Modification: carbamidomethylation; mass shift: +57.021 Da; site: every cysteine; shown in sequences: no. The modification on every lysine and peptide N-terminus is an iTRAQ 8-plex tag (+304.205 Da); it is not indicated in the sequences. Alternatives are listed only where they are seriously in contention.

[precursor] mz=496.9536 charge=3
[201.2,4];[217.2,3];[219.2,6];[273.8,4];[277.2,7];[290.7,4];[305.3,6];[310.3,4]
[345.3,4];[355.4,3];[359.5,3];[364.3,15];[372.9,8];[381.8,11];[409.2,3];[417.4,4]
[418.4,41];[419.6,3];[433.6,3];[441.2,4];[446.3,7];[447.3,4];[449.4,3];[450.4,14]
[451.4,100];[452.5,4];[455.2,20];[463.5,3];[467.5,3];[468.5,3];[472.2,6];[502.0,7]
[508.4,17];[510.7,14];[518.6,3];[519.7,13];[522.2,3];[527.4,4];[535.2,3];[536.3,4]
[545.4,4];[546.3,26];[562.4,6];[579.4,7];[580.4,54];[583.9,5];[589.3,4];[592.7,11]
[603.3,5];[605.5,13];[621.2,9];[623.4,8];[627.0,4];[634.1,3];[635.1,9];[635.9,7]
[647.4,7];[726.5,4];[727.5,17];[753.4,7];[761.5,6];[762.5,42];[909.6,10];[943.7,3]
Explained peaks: y1 = 451.4, y2 = 580.4, y3 = 727.5, y3++ = 364.3, y5 = 943.7, b1 = 418.4, b2 = 546.3, b3 = 647.4, b4 = 762.5, b4++ = 381.8, b5 = 909.6, b5++ = 455.2, b6++ = 519.7, y2-H2O = 562.4, b4-H2O++ = 372.9, b6-H2O++ = 510.7, y1 M+1 = 452.5
Rank 1: IQTDFEK, probability 99%
Mods: only the fixed ones
Chemical formula: C53[13C]14H109N15[15N]2O20
Monoisotopic mass: 1487.8445 Da
Error: -3.7 ppm
Intensity explained: 60%
Precursor neutral mass: 1487.839 Da

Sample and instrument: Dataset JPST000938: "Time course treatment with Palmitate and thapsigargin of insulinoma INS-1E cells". The sample originates from Rattus rattus. Experimental condition: material: INS-1E insulinoma cells; strain: INS-1E. Protease used: trypsin. MS/MS on LTQ Orbitrap Velos, fragmentation by CID. Expect fragment mass errors of up to 0.5 m/z.